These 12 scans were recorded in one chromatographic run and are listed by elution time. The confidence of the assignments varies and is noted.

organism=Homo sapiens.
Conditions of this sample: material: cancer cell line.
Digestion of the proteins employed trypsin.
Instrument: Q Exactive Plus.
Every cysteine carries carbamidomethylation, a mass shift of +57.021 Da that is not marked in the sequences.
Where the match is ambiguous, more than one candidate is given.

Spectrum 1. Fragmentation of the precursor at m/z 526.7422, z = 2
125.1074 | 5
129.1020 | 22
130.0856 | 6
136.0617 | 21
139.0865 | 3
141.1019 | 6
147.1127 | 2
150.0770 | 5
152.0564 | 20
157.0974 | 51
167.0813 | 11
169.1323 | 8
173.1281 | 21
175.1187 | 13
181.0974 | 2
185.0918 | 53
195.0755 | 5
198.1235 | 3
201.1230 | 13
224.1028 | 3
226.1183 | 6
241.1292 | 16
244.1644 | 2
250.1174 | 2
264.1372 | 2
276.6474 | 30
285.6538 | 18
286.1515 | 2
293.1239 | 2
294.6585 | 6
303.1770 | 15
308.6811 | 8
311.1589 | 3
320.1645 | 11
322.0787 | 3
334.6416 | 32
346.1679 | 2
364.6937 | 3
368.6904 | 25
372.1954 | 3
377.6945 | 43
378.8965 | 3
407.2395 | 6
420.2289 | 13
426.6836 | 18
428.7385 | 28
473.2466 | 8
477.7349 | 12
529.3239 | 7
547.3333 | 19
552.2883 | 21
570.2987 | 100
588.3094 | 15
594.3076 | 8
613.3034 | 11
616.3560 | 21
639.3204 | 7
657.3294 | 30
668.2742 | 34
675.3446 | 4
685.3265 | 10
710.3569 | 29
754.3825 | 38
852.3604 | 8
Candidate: LSPSPTS[Phospho]QR - favoured, 80%; alternatively LSPSPT[Phospho]SQR - outside chance, 15%
Peak annotations for the first candidate: 175.1187 -> y1 | 303.1770 -> y2 | 668.2742 -> y5 | 334.6416 -> y5^2+ | 852.3604 -> y7 | 426.6836 -> y7^2+ | 201.1230 -> b2 | 286.1515 -> y2-17 | 372.1954 -> y3-98 | 473.2466 -> y4-98 | 570.2987 -> y5-98 | 285.6538 -> y5-98^2+ | 657.3294 -> y6-98 | 754.3825 -> y7-98 | 377.6945 -> y7-98^2+ | 173.1281 -> a2 | 157.0974 -> int. SP-28 | 167.0813 -> int. SP-18 | 185.0918 -> int. SP

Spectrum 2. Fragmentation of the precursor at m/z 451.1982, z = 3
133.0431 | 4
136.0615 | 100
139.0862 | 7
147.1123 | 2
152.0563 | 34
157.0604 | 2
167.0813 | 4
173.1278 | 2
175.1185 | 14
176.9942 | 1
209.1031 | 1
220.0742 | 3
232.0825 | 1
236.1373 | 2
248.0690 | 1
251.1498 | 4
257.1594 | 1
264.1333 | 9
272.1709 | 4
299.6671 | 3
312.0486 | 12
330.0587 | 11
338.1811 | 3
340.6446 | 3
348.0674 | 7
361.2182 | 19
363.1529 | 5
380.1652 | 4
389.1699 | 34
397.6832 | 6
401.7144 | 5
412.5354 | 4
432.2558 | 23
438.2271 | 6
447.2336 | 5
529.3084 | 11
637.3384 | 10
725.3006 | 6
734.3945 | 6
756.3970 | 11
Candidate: CSLHSAS[Phospho]PASVR - probable, 95%
PTMs: phosphorylation on S7
Calculated monoisotopic mass: 1350.5752 Da
Order not shown by the fragments: C1-S2, L3-S7, S10-V11
Peak annotations: 175.1185 -> y1 | 361.2182 -> y3 | 432.2558 -> y4 | 529.3084 -> y5 | 248.0690 -> b2 | 257.1594 -> y2-17 | 299.6671 -> y6-98^2+ | 756.3970 -> y8-98 | 447.2336 -> y9-98^2+ | 725.3006 -> b7-98 | 363.1529 -> b7-98^2+ | 133.0431 -> a1 | 220.0742 -> a2 | 338.1811 -> int. SLH

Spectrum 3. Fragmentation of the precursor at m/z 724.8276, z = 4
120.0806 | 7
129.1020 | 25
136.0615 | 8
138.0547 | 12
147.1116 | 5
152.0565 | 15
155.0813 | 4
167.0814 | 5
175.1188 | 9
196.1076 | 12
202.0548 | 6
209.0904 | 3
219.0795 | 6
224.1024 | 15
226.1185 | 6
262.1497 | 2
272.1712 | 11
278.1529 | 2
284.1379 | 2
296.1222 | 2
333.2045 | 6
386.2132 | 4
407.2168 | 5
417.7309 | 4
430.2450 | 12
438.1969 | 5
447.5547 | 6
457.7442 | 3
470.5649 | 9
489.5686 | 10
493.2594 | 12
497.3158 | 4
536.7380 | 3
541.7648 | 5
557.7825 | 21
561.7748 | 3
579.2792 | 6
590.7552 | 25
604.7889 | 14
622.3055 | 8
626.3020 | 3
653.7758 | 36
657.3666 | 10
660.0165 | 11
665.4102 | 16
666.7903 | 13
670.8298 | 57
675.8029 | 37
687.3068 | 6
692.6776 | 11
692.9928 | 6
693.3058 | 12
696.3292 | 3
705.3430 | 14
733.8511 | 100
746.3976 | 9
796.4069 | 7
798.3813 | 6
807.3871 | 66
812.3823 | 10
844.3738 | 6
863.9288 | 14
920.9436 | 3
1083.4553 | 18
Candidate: AM[Oxidation]KPPGGESSNLFGS[Phospho]PEEATPSSRPNR - secure, 99%
PTMs: oxidation on M2 and phosphorylation on S15
Calculated monoisotopic mass: 2895.2859 Da
Order not shown by the fragments: A1-M2, K3-N11, L12-S15, P21-R24, P25-N26
Peak annotations: 175.1188 -> y1 | 386.2132 -> y3 | 407.2168 -> y7^2+ | 457.7442 -> y8^2+ | 493.2594 -> y9^2+ | 557.7825 -> y10^2+ | 622.3055 -> y11^2+ | 670.8298 -> y12^2+ | 447.5547 -> y12^3+ | 219.0795 -> b2 | 536.7380 -> b11^2+ | 796.4069 -> y7-17 | 705.3430 -> y13-98^2+ | 733.8511 -> y14-98^2+ | 807.3871 -> y15-98^2+ | 863.9288 -> y16-98^2+ | 920.9436 -> y17-98^2+ | 155.0813 -> b2-64 | 438.1969 -> int. PPGGE | 120.0806 -> imm. F

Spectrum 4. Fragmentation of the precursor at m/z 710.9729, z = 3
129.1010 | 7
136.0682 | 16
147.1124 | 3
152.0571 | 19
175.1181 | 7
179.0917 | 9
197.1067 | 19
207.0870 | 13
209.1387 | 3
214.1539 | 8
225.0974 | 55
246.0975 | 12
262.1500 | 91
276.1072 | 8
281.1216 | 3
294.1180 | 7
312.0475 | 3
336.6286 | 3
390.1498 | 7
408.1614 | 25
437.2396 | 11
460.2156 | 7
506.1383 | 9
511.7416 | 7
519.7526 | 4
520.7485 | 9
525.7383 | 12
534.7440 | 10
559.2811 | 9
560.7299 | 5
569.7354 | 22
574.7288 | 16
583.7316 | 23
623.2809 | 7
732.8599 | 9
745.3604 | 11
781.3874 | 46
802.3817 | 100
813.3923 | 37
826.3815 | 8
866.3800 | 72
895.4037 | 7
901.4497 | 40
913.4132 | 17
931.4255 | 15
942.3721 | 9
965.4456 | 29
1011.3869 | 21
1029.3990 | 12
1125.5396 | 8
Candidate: HSS[Phospho]NPPLESHVGWVM[Oxidation]DSR - favoured, 75%; alternatively HS[Phospho]SNPPLESHVGWVM[Oxidation]DSR - outside chance, 20%
Peak annotations for the first candidate: 175.1181 -> y1 | 262.1500 -> y2 | 623.2809 -> y5 | 866.3800 -> y7 | 965.4456 -> y8 | 813.3923 -> y14^2+ | 225.0974 -> b2 | 506.1383 -> b4 | 942.3721 -> b8 | 1029.3990 -> b9 | 583.7316 -> b10^2+ | 460.2156 -> y4-64 | 559.2811 -> y5-64 | 745.3604 -> y6-64 | 802.3817 -> y7-64 | 901.4497 -> y8-64 | 1125.5396 -> y10-64 | 781.3874 -> y14-64^2+ | 207.0870 -> b2-18 | 294.1180 -> b3-98 | 408.1614 -> b4-98 | 931.4255 -> b9-98 | 1011.3869 -> b9-18 | 534.7440 -> b10-98^2+ | 574.7288 -> b10-18^2+ | 437.2396 -> int. PPLE

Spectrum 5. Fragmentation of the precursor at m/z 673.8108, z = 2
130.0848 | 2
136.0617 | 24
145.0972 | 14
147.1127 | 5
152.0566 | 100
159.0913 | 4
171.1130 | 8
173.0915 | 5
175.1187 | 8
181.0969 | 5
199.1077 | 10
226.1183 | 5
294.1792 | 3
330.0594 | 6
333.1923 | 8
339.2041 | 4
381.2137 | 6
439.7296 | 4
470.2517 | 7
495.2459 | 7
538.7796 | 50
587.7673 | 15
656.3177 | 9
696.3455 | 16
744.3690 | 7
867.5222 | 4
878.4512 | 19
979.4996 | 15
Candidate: TAPTLS[Phospho]PEHWK - secure, 99%
PTMs: phosphorylation on S6
Calculated monoisotopic mass: 1345.6068 Da
Order not shown by the fragments: T1-A2, P3-S6, P7-E8
Peak annotations: 147.1127 -> y1 | 333.1923 -> y2 | 470.2517 -> y3 | 696.3455 -> y5 | 587.7673 -> y9^2+ | 173.0915 -> b2 | 130.0848 -> y1-17 | 878.4512 -> y7-98 | 439.7296 -> y7-98^2+ | 979.4996 -> y8-98 | 538.7796 -> y9-98^2+ | 145.0972 -> a2 | 171.1130 -> int. PT-28 | 181.0969 -> int. PT-18 | 199.1077 -> int. PT | 159.0913 -> imm. W

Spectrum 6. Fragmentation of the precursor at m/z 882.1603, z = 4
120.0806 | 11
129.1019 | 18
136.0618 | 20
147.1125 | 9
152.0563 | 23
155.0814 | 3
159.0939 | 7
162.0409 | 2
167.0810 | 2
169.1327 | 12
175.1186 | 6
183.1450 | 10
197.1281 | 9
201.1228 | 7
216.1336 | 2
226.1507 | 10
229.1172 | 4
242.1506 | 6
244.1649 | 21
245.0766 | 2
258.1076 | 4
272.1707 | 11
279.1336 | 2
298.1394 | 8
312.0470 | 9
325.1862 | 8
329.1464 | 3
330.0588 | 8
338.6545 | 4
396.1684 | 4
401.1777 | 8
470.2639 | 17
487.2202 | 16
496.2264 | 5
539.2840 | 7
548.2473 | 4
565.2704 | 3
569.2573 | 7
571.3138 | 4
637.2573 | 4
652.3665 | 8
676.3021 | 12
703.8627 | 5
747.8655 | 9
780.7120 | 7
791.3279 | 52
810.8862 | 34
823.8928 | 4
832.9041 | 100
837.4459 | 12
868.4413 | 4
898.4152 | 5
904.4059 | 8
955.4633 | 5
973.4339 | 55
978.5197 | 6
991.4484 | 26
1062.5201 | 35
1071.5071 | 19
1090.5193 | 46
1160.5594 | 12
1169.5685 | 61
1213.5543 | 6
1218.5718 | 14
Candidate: REDFQDISVPVQEDELSKVEESSEIS[Phospho]PEPK - secure, 99%
PTMs: phosphorylation on S26
Calculated monoisotopic mass: 3524.6083 Da
Order not shown by the fragments: R1-D3, P10-I25, P27-E28
Peak annotations: 147.1125 -> y1 | 244.1649 -> y2 | 470.2639 -> y4 | 637.2573 -> y5 | 401.1777 -> b3 | 548.2473 -> b4 | 676.3021 -> b5 | 338.6545 -> b5^2+ | 791.3279 -> b6 | 396.1684 -> b6^2+ | 904.4059 -> b7 | 991.4484 -> b8 | 496.2264 -> b8^2+ | 1090.5193 -> b9 | 129.1019 -> y1-18 | 539.2840 -> y5-98 | 652.3665 -> y6-98 | 868.4413 -> y8-98 | 955.4633 -> y9-98 | 1213.5543 -> y11-98 | 1071.5071 -> y19-98^2+ | 973.4339 -> b8-18 | 487.2202 -> b8-18^2+ | 1169.5685 -> b10-18 | 1062.5201 -> a9 | 169.1327 -> int. VP-28 | 197.1281 -> int. VP | 201.1228 -> int. IS | 216.1336 -> int. SK | 229.1172 -> int. DI | 245.0766 -> int. ED | 258.1076 -> int. QE | 325.1862 -> int. PVQ | 569.2573 -> int. PVQED | 120.0806 -> imm. F

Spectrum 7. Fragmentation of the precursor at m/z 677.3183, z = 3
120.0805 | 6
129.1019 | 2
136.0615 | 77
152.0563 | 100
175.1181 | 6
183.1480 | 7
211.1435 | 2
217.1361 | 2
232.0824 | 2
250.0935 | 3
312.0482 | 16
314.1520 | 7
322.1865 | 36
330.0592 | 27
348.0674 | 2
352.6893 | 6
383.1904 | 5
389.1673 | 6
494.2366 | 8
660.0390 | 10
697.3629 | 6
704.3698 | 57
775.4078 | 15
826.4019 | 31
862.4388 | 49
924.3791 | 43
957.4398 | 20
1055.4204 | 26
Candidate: SRADLT[Phospho]AEMISAPLGDFR - uncertain, 60%; alternatively S[Phospho]RADLTAEMISAPLGDFR - uncertain, 40%
Peak annotations for the first candidate: 175.1181 -> y1 | 322.1865 -> y2 | 494.2366 -> y4 | 704.3698 -> y6 | 352.6893 -> y6^2+ | 775.4078 -> y7 | 862.4388 -> y8 | 924.3791 -> b8 | 1055.4204 -> b9 | 697.3629 -> b7-98 | 389.1673 -> b7-18^2+ | 826.4019 -> b8-98 | 957.4398 -> b9-98 | 183.1480 -> int. PL-28 | 211.1435 -> int. PL | 383.1904 -> int. PLGD | 120.0805 -> imm. F

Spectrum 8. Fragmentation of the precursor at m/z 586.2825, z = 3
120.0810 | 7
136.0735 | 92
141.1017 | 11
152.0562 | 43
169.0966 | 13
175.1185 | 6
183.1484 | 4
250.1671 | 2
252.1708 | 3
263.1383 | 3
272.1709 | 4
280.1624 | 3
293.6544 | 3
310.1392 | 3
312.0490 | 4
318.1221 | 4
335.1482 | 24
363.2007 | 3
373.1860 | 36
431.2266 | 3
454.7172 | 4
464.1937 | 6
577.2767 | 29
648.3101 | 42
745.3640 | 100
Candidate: ATSPLVS[Phospho]LYPALECR - uncertain, 60%; alternatively ATS[Phospho]PLVSLYPALECR - outside chance, 30%; alternatively AT[Phospho]SPLVSLYPALECR - outside chance, 10%
Peak annotations for the first candidate: 175.1185 -> y1 | 335.1482 -> y2 | 464.1937 -> y3 | 577.2767 -> y4 | 648.3101 -> y5 | 745.3640 -> y6 | 373.1860 -> y6^2+ | 454.7172 -> y7^2+ | 318.1221 -> y2-17 | 141.1017 -> int. PA-28 | 169.0966 -> int. PA | 136.0735 -> imm. Y

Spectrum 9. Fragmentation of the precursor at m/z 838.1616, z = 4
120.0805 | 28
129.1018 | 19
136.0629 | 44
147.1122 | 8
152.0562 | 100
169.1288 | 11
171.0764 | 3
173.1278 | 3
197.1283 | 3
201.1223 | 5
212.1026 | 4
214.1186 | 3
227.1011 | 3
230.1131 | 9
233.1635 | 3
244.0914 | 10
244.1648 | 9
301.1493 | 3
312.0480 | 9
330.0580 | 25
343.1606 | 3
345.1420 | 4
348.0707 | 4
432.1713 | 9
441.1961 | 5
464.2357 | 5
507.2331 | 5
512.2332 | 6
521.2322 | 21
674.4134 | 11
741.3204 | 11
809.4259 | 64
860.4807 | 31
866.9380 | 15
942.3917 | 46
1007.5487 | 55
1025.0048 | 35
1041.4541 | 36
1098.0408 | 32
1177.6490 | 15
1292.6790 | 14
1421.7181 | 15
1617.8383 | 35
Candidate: KSS[Phospho]TGSISNVLFSTQDPVEDAVFGEATNLKK - outside chance, 30%; alternatively KS[Phospho]STGSISNVLFSTQDPVEDAVFGEATNLKK - outside chance, 30%; alternatively KSSTGS[Phospho]ISNVLFSTQDPVEDAVFGEATNLKK - outside chance, 15%; alternatively KSST[Phospho]GSISNVLFSTQDPVEDAVFGEATNLKK - outside chance, 15%
Peak annotations for the first candidate: 147.1122 -> y1 | 674.4134 -> y6 | 860.4807 -> y8 | 1007.5487 -> y9 | 1177.6490 -> y11 | 1292.6790 -> y12 | 1421.7181 -> y13 | 1617.8383 -> y15 | 809.4259 -> y15^2+ | 866.9380 -> y16^2+ | 1025.0048 -> y19^2+ | 741.3204 -> b7 | 942.3917 -> b9 | 1041.4541 -> b10 | 521.2322 -> b10^2+ | 129.1018 -> y1-18 | 512.2332 -> b10-18^2+ | 173.1278 -> int. SI-28 | 197.1283 -> int. PV | 201.1223 -> int. SI | 212.1026 -> int. TQ-18 | 214.1186 -> int. NV | 230.1131 -> int. TQ | 244.0914 -> int. QD | 301.1493 -> int. SNV | 345.1420 -> int. TQD | 432.1713 -> int. STQD | 441.1961 -> int. DPVE | 120.0805 -> imm. F

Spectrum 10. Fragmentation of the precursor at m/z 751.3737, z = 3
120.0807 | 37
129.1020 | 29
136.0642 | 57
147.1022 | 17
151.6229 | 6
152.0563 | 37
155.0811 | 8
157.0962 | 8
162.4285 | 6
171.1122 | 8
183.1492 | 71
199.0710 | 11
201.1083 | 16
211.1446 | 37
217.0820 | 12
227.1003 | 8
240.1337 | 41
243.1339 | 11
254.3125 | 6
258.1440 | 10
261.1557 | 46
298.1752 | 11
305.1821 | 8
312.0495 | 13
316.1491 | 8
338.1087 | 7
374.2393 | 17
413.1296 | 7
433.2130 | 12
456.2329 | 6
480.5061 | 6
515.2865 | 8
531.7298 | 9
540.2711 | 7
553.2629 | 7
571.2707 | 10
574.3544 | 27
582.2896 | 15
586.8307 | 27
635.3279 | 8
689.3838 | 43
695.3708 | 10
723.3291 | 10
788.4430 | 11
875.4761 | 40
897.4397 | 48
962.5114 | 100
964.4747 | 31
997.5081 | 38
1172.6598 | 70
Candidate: VAS[Phospho]PGSTIDTAPLSSVDSLINK - favoured, 70%; alternatively VASPGS[Phospho]TIDTAPLSSVDSLINK - outside chance, 15%; alternatively VASPGST[Phospho]IDTAPLSSVDSLINK - outside chance, 5%; alternatively VASPGSTIDT[Phospho]APLSSVDSLINK - outside chance, 5%
Peak annotations for the first candidate: 261.1557 -> y2 | 374.2393 -> y3 | 574.3544 -> y5 | 689.3838 -> y6 | 788.4430 -> y7 | 875.4761 -> y8 | 962.5114 -> y9 | 1172.6598 -> y11 | 586.8307 -> y11^2+ | 171.1122 -> b2 | 338.1087 -> b3 | 129.1020 -> y1-18 | 240.1337 -> b3-98 | 582.2896 -> b7-98 | 695.3708 -> b8-98 | 155.0811 -> int. PG | 183.1492 -> int. PL-28 | 199.0710 -> int. DT-18 | 211.1446 -> int. PL | 217.0820 -> int. DT | 298.1752 -> int. PLS | 316.1491 -> int. DSL | 571.2707 -> int. PGSTID

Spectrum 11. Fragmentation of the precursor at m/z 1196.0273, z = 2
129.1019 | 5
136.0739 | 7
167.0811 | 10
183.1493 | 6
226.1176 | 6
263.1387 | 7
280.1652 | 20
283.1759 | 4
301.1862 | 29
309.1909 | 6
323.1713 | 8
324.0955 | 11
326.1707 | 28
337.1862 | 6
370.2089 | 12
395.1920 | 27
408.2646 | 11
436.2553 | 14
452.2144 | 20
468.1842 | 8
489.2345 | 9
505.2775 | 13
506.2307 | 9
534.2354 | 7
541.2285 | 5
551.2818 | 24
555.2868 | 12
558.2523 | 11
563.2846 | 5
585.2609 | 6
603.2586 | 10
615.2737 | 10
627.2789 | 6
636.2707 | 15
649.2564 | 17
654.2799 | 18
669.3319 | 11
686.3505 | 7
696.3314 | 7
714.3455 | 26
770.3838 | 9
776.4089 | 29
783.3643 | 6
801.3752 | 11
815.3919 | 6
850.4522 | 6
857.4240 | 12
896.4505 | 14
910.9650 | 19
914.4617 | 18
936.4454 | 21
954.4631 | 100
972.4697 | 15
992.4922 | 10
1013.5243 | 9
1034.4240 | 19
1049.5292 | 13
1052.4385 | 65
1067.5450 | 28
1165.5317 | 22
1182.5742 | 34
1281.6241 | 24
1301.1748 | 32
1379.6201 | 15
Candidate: VGS[Phospho]PLDYSLVDLPSTNGQS[Phospho]PGK - secure, 99%
PTMs: phosphorylation on S3 and phosphorylation on S19
Calculated monoisotopic mass: 2390.0444 Da
Order not shown by the fragments: V1-S3, P4-L5, Y7-L9, V10-D11, P13-Q18, P20-K22
Peak annotations: 301.1862 -> y3 | 468.1842 -> y4 | 1052.4385 -> y10 | 1165.5317 -> y11 | 1379.6201 -> y13 | 324.0955 -> b3 | 534.2354 -> b5 | 649.2564 -> b6 | 283.1759 -> y3-18 | 370.2089 -> y4-98 | 555.2868 -> y6-98 | 669.3319 -> y7-98 | 770.3838 -> y8-98 | 954.4631 -> y10-98 | 1034.4240 -> y10-18 | 1067.5450 -> y11-98 | 1182.5742 -> y12-98 | 226.1176 -> b3-98 | 323.1713 -> b4-98 | 436.2553 -> b5-98 | 551.2818 -> b6-98 | 714.3455 -> b7-98 | 801.3752 -> b8-98 | 914.4617 -> b9-98 | 1013.5243 -> b10-98 | 129.1019 -> a2 | 326.1707 -> int. PLD | 489.2345 -> int. PLDY | 585.2609 -> int. PSTNGQ | 136.0739 -> imm. Y

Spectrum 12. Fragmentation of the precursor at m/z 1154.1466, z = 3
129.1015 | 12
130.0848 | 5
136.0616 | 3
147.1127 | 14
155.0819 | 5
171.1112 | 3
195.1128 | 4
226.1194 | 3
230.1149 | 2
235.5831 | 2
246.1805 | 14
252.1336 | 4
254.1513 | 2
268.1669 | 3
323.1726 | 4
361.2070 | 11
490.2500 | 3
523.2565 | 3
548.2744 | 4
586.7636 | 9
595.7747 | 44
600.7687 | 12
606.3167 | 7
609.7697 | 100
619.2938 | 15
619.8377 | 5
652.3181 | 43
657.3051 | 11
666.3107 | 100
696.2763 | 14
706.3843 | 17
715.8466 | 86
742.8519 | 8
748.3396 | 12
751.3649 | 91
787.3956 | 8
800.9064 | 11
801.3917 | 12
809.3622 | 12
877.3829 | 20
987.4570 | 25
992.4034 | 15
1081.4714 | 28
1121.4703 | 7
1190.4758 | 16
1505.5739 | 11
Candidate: CGSGPVHISGQHLVAVEEDAES[Phospho]EDEEEEDVK - probable, 85%
PTMs: phosphorylation on S22
Calculated monoisotopic mass: 3459.4297 Da
Order not shown by the fragments: C1-E23
Peak annotations: 147.1127 -> y1 | 246.1805 -> y2 | 361.2070 -> y3 | 490.2500 -> y4 | 619.2938 -> y5 | 748.3396 -> y6 | 877.3829 -> y7 | 992.4034 -> y8 | 129.1015 -> y1-18 | 130.0848 -> y1-17 | 1190.4758 -> y10-98 | 1505.5739 -> y13-98 | 600.7687 -> b12-17^2+ | 657.3051 -> b13-17^2+